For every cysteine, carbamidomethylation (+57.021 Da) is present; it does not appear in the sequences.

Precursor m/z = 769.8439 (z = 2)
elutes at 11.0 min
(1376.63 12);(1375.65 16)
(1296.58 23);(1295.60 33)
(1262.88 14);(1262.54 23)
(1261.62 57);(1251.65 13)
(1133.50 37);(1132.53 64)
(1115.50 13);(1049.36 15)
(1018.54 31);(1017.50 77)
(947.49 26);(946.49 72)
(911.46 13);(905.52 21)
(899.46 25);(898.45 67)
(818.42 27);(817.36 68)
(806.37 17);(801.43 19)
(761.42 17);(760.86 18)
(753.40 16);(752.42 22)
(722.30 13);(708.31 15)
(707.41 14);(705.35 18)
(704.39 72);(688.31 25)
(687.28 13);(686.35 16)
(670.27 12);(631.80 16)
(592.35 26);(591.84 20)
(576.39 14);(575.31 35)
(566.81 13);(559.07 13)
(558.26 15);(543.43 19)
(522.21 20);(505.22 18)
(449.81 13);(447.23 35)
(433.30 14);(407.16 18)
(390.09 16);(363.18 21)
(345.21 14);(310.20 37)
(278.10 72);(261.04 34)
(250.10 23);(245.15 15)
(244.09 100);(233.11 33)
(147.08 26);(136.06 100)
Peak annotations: 147.08 y1 +K, 310.20 y2 +Y, 447.23 y3 +H, 575.31 y4 +Q, 704.39 y5 +E, 817.36 y6 +I, 946.49 y7 +E, 1017.50 y8 +A, 1132.53 y9 +D, 566.81 y9^2+, 1261.62 y10 +E, 1375.65 y11 +N, 278.10 b2 +YN, 407.16 b3 +E, 522.21 b4 +D, 722.30 b6 +AE, 558.26 y4-17, 686.35 y5-18, 1115.50 y9-17, 261.04 b2-17, 390.09 b3-17, 505.22 b4-17, 250.10 a2, 760.86 precursor-18^2+, 576.39 y4 isotope, 705.35 y5 isotope, 818.42 y6 isotope, 947.49 y7 isotope, 1018.54 y8 isotope, 1133.50 y9 isotope, 1262.54 y10 isotope, 1376.63 y11 isotope
Top hit: YNEDAEIEQHYK, 99%
Error: +3.1 ppm
Matched intensity: 56%
Source protein: FeS assembly protein SufD (Nmar_0496, A9A1A6)
Position in protein: 453-464
Neutral mass: 1537.673 Da

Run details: Species sampled: Nitrosopumilus maritimus SCM1. Experimental condition: strain: SCM1; material: whole cells; medium: trace metal clean medium with 1 mM ammonia. Proteins were digested with trypsin. The instrument was Orbitrap Fusion. Fragment m/z values are accurate only to about 0.5.